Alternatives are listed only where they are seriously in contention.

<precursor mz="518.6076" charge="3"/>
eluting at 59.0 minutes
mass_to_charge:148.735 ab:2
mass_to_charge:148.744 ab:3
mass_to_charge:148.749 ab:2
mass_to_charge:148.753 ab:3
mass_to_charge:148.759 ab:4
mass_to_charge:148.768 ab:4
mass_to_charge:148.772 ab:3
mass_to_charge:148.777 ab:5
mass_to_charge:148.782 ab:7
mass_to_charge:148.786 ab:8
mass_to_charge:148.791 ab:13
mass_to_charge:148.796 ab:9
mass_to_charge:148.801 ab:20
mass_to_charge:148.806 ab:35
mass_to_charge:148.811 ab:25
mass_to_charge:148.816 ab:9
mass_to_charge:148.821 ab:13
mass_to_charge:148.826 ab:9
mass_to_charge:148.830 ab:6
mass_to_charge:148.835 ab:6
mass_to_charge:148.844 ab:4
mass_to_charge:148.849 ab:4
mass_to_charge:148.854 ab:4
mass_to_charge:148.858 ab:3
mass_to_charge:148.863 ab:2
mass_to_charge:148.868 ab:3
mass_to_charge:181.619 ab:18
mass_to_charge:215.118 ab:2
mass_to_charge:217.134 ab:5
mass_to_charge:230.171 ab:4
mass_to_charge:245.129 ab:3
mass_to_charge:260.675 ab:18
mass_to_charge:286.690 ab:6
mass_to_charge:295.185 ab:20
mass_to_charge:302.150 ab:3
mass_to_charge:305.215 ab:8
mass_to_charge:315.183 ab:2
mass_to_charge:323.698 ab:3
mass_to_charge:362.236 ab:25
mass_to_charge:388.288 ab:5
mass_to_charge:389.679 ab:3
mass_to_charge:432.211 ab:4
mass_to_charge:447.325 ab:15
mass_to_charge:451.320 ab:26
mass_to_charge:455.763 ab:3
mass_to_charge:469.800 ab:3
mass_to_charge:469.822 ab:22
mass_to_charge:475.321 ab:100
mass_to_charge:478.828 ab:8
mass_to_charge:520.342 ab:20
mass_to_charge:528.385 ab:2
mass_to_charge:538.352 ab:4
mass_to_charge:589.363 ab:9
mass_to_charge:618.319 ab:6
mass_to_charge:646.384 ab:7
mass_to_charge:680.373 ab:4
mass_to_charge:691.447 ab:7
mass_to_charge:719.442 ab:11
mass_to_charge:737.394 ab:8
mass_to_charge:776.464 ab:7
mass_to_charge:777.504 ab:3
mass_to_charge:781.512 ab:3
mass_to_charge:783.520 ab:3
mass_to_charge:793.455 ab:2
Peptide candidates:
  [+304.2071]-GLPFGC[+57.0215]S[+79.9663]K[+304.2071] (firm, 99%)
Molecular formula: C54[13C]14H111N12[15N]4O20PS; Calculated monoisotopic mass: 1552.7970 Da; Error: +2.6 ppm; Share of listed intensity explained: 44%; Cleavages seen: 6 of 7; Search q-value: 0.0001
Marked peaks:
475.321,b2
451.320,y1
362.236,b1
520.342,y2-H3PO4
260.675,y2-H3PO4^2
447.325,a2
719.442,b4
737.394,y4-H3PO4
305.215,whole tag
691.447,a4
776.464,b5
618.319,y2
217.134,PF-CO internal
680.373,y3-H3PO4
302.150,PFG internal
245.129,PF internal
389.679,y3^2

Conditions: Species of origin: Mus musculus. The digestion used trypsin. These are HCD spectra.